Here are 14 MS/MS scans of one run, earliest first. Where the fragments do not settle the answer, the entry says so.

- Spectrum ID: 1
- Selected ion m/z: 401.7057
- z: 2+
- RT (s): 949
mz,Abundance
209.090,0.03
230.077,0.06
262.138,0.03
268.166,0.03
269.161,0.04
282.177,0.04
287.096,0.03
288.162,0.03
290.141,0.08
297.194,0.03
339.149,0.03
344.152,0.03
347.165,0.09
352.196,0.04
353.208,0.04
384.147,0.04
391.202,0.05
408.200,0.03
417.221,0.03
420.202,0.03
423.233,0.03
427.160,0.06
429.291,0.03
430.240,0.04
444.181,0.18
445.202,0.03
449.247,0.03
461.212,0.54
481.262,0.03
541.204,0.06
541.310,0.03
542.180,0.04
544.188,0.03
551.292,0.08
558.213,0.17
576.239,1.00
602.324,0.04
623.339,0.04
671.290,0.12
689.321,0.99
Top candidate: LLDNGDR
Certainty: confident
Close rivals: -
Bonds covered: 5 of 6 | From protein: NADH-quinone oxidoreductase subunit I (nuoI, Q9A6Y4) | Stretches of unproven order: D6-R7
Peak assignments:
* 290.141 = y2
* 347.165 = y3
* 461.212 = y4
* 576.239 = y5
* 689.321 = y6
* 444.181 = y4-NH3
* 230.077 = internal DN

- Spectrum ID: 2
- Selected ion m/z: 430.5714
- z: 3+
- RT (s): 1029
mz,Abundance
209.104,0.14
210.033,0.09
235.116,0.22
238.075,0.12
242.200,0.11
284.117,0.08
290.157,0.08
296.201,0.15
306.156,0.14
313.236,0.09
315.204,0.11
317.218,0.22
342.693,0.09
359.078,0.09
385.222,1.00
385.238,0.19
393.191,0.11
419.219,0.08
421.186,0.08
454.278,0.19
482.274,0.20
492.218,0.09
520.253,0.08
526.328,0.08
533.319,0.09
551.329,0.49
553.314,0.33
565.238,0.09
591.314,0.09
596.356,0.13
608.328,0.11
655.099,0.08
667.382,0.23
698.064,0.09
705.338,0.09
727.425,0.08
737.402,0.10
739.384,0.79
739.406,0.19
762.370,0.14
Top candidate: RLDPAADPHAVK
Certainty: confident
Close rivals: -
Bonds covered: 6 of 11 | From protein: Phytoene/squalene synthase family protein (CCNA_02066, A0A0H3CB12) | Stretches of unproven order: R1-D3, A6-D7, A10-K12
Peak assignments:
* 317.218 = y3
* 454.278 = y4
* 551.329 = y5
* 737.402 = y7
* 385.222 = b3
* 482.274 = b4
* 553.314 = b5
* 739.384 = b7
* 242.200 = a2
* 209.104 = internal HA
* 306.156 = internal PHA
* 421.186 = internal ADPH

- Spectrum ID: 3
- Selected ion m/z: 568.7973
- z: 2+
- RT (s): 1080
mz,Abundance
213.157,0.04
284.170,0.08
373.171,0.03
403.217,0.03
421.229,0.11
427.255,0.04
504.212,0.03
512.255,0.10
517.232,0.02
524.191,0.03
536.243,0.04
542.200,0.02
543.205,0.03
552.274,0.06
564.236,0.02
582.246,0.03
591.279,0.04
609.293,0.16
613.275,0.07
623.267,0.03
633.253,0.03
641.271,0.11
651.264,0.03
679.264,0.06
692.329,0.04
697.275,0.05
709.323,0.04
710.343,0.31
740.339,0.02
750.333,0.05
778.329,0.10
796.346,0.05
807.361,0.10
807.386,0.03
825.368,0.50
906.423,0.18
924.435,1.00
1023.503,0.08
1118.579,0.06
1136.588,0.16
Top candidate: LVVDTGMHHK
Certainty: confident
Close rivals: -
Bonds covered: 8 of 9 | From protein: Conserved hypothetical cytosolic protein (CCNA_01139, A0A0H3C6K4) | Stretches of unproven order: H9-K10
Peak assignments:
* 284.170 = y2
* 421.229 = y3
* 552.274 = y4
* 609.293 = y5
* 710.343 = y6
* 825.368 = y7
* 924.435 = y8
* 1023.503 = y9
* 512.255 = y9^2+
* 213.157 = b2
* 427.255 = b4
* 403.217 = y3-H2O
* 692.329 = y6-H2O
* 807.361 = y7-H2O
* 906.423 = y8-H2O
* 1136.588 = p
* 373.171 = internal VDTG

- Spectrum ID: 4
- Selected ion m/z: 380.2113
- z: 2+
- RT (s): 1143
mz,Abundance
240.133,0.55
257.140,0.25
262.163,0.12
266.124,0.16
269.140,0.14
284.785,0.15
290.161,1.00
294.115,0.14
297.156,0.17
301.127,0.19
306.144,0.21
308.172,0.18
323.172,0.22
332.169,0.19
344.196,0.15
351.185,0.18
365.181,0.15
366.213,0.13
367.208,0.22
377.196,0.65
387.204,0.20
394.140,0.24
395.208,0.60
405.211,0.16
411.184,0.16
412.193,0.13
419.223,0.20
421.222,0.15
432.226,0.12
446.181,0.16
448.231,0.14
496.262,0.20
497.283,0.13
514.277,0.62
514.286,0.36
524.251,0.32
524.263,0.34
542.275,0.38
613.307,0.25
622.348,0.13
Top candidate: HGLSFAK
Certainty: fairly confident
Close rivals: -
Bonds covered: 5 of 6 | From protein: MarR-family transcriptional regulator (CCNA_01271, A0A0H3C6Y2) | Stretches of unproven order: G2-L3
Peak assignments:
* 622.348 = y6
* 308.172 = b3
* 395.208 = b4
* 542.275 = b5
* 613.307 = b6
* 290.161 = b3-H2O
* 377.196 = b4-H2O
* 524.263 = b5-H2O
* 367.208 = a4
* 514.277 = a5
* 306.144 = internal SFA
* 405.211 = internal GLSF

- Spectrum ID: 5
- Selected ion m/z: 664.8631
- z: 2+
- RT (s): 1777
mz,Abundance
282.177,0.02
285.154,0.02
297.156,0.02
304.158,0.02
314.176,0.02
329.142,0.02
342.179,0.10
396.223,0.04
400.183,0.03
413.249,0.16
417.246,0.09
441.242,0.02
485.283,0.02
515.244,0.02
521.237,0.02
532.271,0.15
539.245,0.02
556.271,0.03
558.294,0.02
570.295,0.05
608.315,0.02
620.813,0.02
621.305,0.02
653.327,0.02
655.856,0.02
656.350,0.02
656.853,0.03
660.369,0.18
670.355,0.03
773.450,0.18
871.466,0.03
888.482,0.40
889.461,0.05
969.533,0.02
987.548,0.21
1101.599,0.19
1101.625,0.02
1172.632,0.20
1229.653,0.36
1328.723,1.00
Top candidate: VGANVDIKDLER
Certainty: confident
Close rivals: -
Bonds covered: 10 of 11 | From protein: Transcription-repair-coupling factor (mfd, A0A0H3C9F5) | Stretches of unproven order: E11-R12
Peak assignments:
* 304.158 = y2
* 417.246 = y3
* 532.271 = y4
* 660.369 = y5
* 773.450 = y6
* 888.482 = y7
* 987.548 = y8
* 1101.599 = y9
* 1172.632 = y10
* 1229.653 = y11
* 342.179 = b4
* 441.242 = b5
* 556.271 = b6
* 515.244 = y4-NH3
* 871.466 = y7-NH3
* 969.533 = y8-H2O
* 539.245 = b6-NH3
* 413.249 = a5
* 655.856 = p-H2O^2+
* 656.350 = p-NH3^2+
* 1328.723 = p
* 285.154 = internal ANV
* 400.183 = internal ANVD
* 656.853 = p-NH3^2+ iso1

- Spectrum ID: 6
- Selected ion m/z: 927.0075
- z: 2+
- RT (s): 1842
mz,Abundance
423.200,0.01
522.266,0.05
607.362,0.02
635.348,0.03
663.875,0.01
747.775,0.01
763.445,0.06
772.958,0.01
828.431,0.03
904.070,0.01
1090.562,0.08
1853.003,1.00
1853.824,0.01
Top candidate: HGDIVLKPLYGGGGSGVAR
Certainty: tentative
Close rivals: -
Peak assignments:
* 1090.562 = y12
* 423.200 = b4
* 522.266 = b5
* 635.348 = b6
* 763.445 = b7
* 1853.003 = p

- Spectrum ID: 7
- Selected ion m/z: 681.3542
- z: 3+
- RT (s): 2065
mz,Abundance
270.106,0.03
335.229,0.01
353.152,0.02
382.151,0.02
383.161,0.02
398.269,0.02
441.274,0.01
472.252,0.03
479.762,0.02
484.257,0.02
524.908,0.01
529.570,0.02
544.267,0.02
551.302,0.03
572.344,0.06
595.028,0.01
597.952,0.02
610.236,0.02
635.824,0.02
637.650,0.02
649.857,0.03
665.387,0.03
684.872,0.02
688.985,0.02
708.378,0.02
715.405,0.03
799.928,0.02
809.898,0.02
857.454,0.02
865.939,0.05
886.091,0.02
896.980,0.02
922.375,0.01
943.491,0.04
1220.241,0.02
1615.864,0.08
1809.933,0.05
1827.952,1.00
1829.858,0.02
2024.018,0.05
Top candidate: DVPDGETWTGFPARPLKR
Certainty: fairly confident
Close rivals: -
Bonds covered: 4 of 17 | From protein: UDP-3-O-acylglucosamine N-acyltransferase (lpxD, B8GWR3) | Stretches of unproven order: D1-V2, P3-D4, G5-E6, T7-A13, R14-R18
Peak assignments:
* 335.229 = y5^2+
* 715.405 = y12^2+
* 1615.864 = y14
* 1827.952 = y16
* 799.928 = y14-NH3^2+
* 1809.933 = y16-H2O
* 270.106 = internal PDG

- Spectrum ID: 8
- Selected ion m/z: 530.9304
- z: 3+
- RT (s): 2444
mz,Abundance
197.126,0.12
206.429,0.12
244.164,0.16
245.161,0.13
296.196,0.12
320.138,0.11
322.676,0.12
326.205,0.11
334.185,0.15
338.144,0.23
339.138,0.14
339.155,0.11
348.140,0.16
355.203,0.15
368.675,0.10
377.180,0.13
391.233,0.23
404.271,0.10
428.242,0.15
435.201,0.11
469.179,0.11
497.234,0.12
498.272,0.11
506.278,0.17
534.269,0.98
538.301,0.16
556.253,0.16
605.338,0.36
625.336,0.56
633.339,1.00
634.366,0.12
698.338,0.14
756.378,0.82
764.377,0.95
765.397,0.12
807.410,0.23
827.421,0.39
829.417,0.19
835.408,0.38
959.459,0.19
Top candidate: AEHPVVMAMSFFPK
Certainty: confident
Close rivals: -
Bonds covered: 10 of 13 | From protein: Membrane alanine aminopeptidase (CCNA_01202, A0A0H3C5Y0) | Stretches of unproven order: A1-H3, P13-K14
Peak assignments:
* 244.164 = y2
* 391.233 = y3
* 538.301 = y4
* 625.336 = y5
* 756.378 = y6
* 827.421 = y7
* 338.144 = b3
* 435.201 = b4
* 534.269 = b5
* 633.339 = b6
* 764.377 = b7
* 835.408 = b8
* 320.138 = b3-H2O
* 605.338 = a6
* 296.196 = internal PVV
* 334.185 = internal HPV
* 498.272 = internal PVVMA

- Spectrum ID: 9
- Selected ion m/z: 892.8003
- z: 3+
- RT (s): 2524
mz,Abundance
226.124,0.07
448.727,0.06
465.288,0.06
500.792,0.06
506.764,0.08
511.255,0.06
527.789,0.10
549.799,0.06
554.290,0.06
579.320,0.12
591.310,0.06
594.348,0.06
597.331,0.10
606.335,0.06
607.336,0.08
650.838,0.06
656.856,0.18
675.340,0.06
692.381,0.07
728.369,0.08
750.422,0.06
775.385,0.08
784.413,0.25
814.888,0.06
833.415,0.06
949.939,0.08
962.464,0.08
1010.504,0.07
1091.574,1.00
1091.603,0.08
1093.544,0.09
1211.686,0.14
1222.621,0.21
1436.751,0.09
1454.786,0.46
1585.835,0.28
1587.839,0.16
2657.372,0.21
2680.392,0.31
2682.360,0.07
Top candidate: QAEKDDKIVAITAAMPSGTGLDLFGK
Certainty: fairly confident
Close rivals: -
Bonds covered: 7 of 25 | From protein: 1-deoxy-D-xylulose-5-phosphate synthase (dxs, B8GXC4) | Stretches of unproven order: Q1-A10, P16-L21, D22-K26
Peak assignments:
* 579.320 = y5
* 1091.574 = y11
* 1222.621 = y12
* 549.799 = b10^2+
* 1211.686 = b11
* 606.335 = b11^2+
* 656.856 = b12^2+
* 692.381 = b13^2+
* 1454.786 = b14
* 1585.835 = b15
* 1010.504 = b9-NH3
* 597.331 = b11-H2O^2+
* 1436.751 = b14-H2O
* 784.413 = b15-H2O^2+
* 833.415 = b16-NH3^2+

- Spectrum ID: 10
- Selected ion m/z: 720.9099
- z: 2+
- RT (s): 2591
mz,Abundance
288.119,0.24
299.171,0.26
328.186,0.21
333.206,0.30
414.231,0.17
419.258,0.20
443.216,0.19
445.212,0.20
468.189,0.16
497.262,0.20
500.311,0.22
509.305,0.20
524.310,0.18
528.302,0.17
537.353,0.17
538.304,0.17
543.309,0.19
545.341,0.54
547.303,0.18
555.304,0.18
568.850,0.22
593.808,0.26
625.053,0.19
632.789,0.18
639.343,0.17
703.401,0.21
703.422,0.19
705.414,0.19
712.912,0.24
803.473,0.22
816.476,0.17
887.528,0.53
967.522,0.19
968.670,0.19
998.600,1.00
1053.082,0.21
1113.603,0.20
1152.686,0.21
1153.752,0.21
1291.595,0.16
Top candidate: VDLDPVVASIGLSR
Certainty: fairly confident
Close rivals: -
Bonds covered: 5 of 13 | From protein: OmpW family outer membrane cation channel (ompW, A0A0H3C811) | Stretches of unproven order: V1-L3, P5-V6, A8-S9, I10-R14
Peak assignments:
* 545.341 = y5
* 703.401 = y7
* 998.600 = y10
* 328.186 = b3
* 443.216 = b4
* 639.343 = b6

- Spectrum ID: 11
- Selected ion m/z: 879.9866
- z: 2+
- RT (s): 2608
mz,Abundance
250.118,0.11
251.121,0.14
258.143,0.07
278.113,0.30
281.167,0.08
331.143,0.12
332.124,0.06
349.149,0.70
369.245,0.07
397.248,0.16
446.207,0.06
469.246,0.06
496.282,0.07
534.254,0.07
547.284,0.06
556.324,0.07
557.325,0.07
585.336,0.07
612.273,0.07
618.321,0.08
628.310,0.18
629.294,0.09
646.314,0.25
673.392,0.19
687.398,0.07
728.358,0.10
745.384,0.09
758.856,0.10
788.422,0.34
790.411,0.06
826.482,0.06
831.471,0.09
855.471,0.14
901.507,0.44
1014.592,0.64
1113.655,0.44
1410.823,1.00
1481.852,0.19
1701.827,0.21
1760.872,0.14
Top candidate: NYAPTVVLLDEGNLIK
Certainty: confident
Close rivals: -
Bonds covered: 8 of 15 | From protein: Aspartate 1-decarboxylase (panD, B8GYS2) | Stretches of unproven order: N1-Y2, T5-V6, E11-K16
Peak assignments:
* 673.392 = y6
* 788.422 = y7
* 901.507 = y8
* 1014.592 = y9
* 1113.655 = y10
* 557.325 = y10^2+
* 1410.823 = y13
* 1481.852 = y14
* 278.113 = b2
* 349.149 = b3
* 446.207 = b4
* 646.314 = b6
* 745.384 = b7
* 331.143 = b3-H2O
* 332.124 = b3-NH3
* 628.310 = b6-H2O
* 629.294 = b6-NH3
* 728.358 = b7-NH3
* 250.118 = a2
* 397.248 = internal PTVV

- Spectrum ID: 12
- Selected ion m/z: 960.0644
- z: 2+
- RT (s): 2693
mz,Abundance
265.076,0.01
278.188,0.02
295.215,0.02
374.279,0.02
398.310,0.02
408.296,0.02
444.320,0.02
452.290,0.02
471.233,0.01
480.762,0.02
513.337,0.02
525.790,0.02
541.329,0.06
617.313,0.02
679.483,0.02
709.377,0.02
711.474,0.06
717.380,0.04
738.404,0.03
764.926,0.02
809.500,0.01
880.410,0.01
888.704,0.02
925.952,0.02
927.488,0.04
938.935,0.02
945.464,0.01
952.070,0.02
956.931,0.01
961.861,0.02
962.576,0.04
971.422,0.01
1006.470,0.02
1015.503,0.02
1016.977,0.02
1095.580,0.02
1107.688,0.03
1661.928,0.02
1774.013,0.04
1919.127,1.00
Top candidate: KALLDGDVDPALPVAAILK
Certainty: fairly confident
Close rivals: -
Bonds covered: 6 of 18 | From protein: 6-phosphogluconolactonase (pgl, Q9A6N1) | Stretches of unproven order: K1-D5, G6-V8, P10-A11, P13-A15, A16-K19
Peak assignments:
* 444.320 = y4
* 711.474 = y7
* 1107.688 = y11
* 541.329 = b5
* 927.488 = b9
* 1095.580 = b11
* 738.404 = b15^2+
* 1774.013 = y18-NH3
* 295.215 = b3-H2O
* 408.296 = b4-H2O
* 764.926 = b16-H2O^2+
* 1919.127 = p

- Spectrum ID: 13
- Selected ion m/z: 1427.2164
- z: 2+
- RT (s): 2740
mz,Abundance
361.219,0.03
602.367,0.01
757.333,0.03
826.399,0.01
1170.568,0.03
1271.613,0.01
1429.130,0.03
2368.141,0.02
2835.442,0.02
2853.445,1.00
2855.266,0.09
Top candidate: LAEAEAGDTQALTPEVVDAEQIAAVVSR
Certainty: tentative
Close rivals: -
Peak assignments:
* 361.219 = y3
* 602.367 = y6
* 757.333 = b8
* 1170.568 = b12
* 1271.613 = b13
* 2853.445 = p

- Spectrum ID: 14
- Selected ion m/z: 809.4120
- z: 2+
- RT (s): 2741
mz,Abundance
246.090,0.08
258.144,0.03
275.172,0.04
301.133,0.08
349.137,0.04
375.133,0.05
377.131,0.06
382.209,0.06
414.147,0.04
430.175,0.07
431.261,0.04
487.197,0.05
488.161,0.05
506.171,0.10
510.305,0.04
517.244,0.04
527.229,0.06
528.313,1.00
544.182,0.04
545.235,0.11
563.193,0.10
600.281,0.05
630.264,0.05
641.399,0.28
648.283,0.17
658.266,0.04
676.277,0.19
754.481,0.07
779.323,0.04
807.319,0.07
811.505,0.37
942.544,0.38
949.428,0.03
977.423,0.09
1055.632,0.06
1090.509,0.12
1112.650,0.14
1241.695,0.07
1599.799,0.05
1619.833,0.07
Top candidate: MGGMEGIMGLLPGVQK
Certainty: confident
Close rivals: -
Bonds covered: 11 of 15 | From protein: Signal recognition particle protein (srp, A0A0H3CCF4) | Stretches of unproven order: M1-G3, G13-V14, Q15-K16
Peak assignments:
* 275.172 = y2
* 431.261 = y4
* 528.313 = y5
* 641.399 = y6
* 754.481 = y7
* 811.505 = y8
* 942.544 = y9
* 1055.632 = y10
* 1112.650 = y11
* 1241.695 = y12
* 246.090 = b3
* 377.131 = b4
* 506.171 = b5
* 563.193 = b6
* 676.277 = b7
* 807.319 = b8
* 977.423 = b10
* 1090.509 = b11
* 258.144 = y2-NH3
* 488.161 = b5-H2O
* 658.266 = b7-H2O
* 349.137 = a4
* 648.283 = a7
* 779.323 = a8
* 949.428 = a10
* 375.133 = internal GGME
* 382.209 = internal PGVQ

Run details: The sample was taken from Caulobacter vibrioides NA1000. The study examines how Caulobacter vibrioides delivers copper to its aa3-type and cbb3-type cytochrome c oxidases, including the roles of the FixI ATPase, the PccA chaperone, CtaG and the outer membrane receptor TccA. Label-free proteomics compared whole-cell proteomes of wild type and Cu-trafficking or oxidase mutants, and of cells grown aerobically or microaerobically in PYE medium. Sample details: strain: NA1000; material: whole cells. The protease here was trypsin. Recorded on timsTOF Pro.